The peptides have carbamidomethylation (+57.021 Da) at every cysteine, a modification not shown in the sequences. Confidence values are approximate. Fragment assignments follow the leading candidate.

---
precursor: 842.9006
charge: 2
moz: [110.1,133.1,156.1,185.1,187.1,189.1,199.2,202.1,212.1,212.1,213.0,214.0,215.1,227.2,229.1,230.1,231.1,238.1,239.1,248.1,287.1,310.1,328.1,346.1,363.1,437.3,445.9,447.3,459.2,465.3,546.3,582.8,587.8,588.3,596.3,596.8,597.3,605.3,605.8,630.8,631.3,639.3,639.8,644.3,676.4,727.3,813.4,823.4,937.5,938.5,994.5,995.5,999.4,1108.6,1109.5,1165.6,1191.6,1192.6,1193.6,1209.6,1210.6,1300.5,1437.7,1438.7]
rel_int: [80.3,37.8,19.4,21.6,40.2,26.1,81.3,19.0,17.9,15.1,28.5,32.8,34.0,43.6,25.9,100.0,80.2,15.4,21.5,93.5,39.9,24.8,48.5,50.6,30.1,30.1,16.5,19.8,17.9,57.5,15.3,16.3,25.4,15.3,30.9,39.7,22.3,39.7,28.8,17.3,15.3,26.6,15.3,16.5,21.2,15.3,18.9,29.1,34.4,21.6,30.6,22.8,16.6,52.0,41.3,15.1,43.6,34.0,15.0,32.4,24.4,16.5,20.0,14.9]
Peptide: no confident match
Neutral mass: 1683.787 Da

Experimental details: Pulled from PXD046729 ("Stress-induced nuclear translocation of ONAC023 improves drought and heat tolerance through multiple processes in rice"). The sample originates from Oryza sativa. Instrument of acquisition: LTQ Orbitrap Velos. The fragment scans are low resolution (about ±0.5 m/z).